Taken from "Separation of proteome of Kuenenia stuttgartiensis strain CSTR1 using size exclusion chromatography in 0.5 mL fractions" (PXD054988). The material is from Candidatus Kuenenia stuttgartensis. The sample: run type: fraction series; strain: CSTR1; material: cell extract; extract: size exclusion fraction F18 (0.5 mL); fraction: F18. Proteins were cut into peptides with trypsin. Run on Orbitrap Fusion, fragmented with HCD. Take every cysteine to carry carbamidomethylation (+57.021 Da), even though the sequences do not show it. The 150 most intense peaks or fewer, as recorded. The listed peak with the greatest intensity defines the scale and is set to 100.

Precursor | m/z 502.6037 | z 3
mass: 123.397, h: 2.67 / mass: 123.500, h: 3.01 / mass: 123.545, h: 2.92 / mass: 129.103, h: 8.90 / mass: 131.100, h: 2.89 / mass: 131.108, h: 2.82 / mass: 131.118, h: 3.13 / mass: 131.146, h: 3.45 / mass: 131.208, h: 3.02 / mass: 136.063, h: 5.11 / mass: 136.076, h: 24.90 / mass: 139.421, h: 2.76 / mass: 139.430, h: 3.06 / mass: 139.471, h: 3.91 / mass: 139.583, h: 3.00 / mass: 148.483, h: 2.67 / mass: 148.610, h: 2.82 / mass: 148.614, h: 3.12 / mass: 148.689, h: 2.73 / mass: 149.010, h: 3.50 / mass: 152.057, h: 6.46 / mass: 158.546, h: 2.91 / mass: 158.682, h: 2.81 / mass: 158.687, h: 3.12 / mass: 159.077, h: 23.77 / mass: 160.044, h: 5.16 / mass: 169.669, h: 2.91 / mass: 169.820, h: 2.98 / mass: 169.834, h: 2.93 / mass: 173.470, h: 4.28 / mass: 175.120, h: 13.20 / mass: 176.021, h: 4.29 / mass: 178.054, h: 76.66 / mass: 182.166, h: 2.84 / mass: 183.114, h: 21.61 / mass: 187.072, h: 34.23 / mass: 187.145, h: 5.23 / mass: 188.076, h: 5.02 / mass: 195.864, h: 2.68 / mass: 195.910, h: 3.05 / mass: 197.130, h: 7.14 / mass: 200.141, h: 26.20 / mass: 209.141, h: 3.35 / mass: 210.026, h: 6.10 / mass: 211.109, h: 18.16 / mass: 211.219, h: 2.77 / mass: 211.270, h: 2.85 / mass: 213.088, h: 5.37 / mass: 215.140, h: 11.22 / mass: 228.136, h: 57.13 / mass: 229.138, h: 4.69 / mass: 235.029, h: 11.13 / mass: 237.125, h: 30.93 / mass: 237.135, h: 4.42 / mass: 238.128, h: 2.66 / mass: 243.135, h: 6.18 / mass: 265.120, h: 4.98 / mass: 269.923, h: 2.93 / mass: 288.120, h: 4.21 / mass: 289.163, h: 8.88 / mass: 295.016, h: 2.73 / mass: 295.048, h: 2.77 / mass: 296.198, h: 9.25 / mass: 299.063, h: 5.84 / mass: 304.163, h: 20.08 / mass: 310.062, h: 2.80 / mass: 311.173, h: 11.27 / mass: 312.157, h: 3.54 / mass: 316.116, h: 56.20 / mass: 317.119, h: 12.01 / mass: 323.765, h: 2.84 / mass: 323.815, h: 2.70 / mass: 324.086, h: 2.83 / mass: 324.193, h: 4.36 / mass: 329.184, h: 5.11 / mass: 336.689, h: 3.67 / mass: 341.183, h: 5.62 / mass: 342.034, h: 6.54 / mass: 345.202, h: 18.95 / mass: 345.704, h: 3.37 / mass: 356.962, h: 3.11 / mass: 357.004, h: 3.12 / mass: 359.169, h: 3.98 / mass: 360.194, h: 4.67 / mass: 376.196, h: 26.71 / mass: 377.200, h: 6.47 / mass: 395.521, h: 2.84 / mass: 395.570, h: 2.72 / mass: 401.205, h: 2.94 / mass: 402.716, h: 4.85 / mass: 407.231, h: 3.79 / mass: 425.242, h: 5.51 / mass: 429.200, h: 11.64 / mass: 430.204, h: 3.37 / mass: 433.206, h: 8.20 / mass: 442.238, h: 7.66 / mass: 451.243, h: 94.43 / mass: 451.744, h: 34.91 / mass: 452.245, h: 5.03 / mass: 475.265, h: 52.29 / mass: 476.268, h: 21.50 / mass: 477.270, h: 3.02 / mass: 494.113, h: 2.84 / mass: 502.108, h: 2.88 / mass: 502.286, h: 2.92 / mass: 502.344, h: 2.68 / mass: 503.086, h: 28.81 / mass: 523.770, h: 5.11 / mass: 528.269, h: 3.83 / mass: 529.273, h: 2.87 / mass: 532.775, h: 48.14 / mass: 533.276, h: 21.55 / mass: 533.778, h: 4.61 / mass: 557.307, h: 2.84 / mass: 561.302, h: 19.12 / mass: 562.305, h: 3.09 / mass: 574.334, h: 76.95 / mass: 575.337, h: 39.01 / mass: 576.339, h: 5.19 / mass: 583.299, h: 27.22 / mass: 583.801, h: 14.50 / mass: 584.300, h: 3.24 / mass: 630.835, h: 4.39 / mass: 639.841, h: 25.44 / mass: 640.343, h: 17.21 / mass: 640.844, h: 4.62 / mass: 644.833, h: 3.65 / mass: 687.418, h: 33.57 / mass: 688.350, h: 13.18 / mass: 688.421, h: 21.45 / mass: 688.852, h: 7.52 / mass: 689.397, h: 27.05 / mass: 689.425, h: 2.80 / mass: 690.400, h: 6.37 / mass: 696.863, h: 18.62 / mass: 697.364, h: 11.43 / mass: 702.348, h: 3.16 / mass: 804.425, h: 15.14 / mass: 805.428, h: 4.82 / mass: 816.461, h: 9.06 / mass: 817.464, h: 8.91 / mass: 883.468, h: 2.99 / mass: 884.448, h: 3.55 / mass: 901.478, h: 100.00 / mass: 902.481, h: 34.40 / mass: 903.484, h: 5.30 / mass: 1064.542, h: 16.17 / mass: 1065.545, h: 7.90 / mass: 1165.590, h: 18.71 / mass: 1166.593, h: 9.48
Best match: LNITYPDKKEER - 99%
PTMs: none; Molecular formula: C66H108N18O22; Calculated monoisotopic mass: 1504.7886 Da; Error: +0.5 ppm; Bonds covered: 11 of 11; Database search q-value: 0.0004; Protein: MoxR-like ATPase in aerotolerance operon (KsCSTR_19160, Q1Q2G9); Taxon: Kuenenia stuttgartiensis; Measured neutral mass: 1504.789 Da
Explained peaks: 901.478 y7, 451.243 y7++, 228.136 b2, 532.775 y8++, 451.744 y7++ 13C, 902.481 y7 13C, 237.125 internal TY-CO, 583.299 y9++, 689.397 y5, 200.141 a2, 639.841 y10++, 136.076 immonium Y, 533.276 y8++ 13C, 304.163 y2, 561.302 y4, 345.202 y5++, 1165.590 y9, 696.863 y11++, 211.109 b2-NH3, 640.343 y10++ 13C, 1064.542 y8, 804.425 y6, 583.801 y9++ 13C, 175.120 y1, 688.350 y11-NH3++, 697.364 y11++ 13C, 311.173 internal NIT-H2O, 215.140 internal IT, 1166.593 y9 13C, 433.206 y3, 1065.545 y8 13C, 442.238 y7-H2O++, 688.852 y11-NH3++ 13C, 197.130 internal IT-H2O, 690.400 y5 13C, 341.183 internal PDK, 425.242 b4-NH3, 213.088 internal PD, 903.484 y7 13C2, 187.145 internal IT-CO, 523.770 y8-H2O++, 329.184 internal NIT, 452.245 y7++ 13C2, 265.120 internal TY, 402.716 y6++, 805.428 y6 13C, 229.138 b2 13C, 640.844 y10++ 13C2, 533.778 y8++ 13C2, 630.835 y10-H2O++, 324.193 b3-NH3, 336.689 y5-NH3++, 884.448 y7-NH3, 345.704 y5++ 13C, 584.300 y9++ 13C2, 562.305 y4 13C, 883.468 y7-H2O, 238.128 internal TY-CO 13C